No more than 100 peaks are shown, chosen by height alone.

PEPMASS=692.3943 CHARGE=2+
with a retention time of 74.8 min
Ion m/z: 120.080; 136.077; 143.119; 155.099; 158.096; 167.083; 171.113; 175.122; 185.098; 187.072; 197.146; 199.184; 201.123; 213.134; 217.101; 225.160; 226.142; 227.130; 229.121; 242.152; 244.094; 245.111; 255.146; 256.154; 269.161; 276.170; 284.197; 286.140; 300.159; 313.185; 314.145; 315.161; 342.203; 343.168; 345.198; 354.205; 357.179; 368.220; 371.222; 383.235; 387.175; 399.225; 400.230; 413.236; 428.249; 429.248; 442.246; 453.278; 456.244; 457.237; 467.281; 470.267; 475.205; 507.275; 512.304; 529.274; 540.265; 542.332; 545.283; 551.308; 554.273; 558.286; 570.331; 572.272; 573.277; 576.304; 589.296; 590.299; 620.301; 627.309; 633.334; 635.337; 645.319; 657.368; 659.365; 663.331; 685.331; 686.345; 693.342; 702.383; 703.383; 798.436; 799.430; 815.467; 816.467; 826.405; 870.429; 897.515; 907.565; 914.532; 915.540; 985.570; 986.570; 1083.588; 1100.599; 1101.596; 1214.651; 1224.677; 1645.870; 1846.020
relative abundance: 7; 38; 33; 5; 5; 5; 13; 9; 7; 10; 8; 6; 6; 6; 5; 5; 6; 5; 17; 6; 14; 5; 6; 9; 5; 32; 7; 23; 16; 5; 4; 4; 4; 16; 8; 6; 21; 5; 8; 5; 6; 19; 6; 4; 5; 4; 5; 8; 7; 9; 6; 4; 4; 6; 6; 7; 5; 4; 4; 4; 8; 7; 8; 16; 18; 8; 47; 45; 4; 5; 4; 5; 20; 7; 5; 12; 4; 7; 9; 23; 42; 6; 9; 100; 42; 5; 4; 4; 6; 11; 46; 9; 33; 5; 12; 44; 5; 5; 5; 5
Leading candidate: GLIDAVILPSETR
Certainty: 99%
Mods: none | Theoretical neutral mass: 1382.7769 Da | Matched intensity: 37% | Bond coverage: 9 of 12 | Source protein: Detergent sensitivity rescuer dtsR1 (Cgl0708, Q8NSG7) | Taxon: Corynebacterium glutamicum | Measured neutral mass: 1382.774 Da
Peak identities:
- a2, 143.119
- y1-NH3, 158.096
- b2, 171.113
- y1, 175.122
- y2, 276.170
- b3, 284.197
- DAV internal, 286.140
- IDA internal, 300.159
- LID internal, 342.203
- b4, 399.225
- b4 isotope, 400.230
- b5, 470.267
- y5-NH3, 572.272
- y5, 589.296
- y6, 702.383
- y7-NH3, 798.436
- y7, 815.467
- y7 isotope, 816.467
- y8-NH3, 897.515
- y8, 914.532
- y9, 985.570
- y10, 1100.599

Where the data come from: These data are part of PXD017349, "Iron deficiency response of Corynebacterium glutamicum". The sample is from Corynebacterium glutamicum ATCC 13032. Sample conditions: strain: ATCC 13032; genotype: wild type; material: cells; medium: glucose minimal medium; time: late exponential phase; treatment: regular iron; dose: 36 µM iron. Proteins were digested with trypsin. Source instrument: TripleTOF 6600.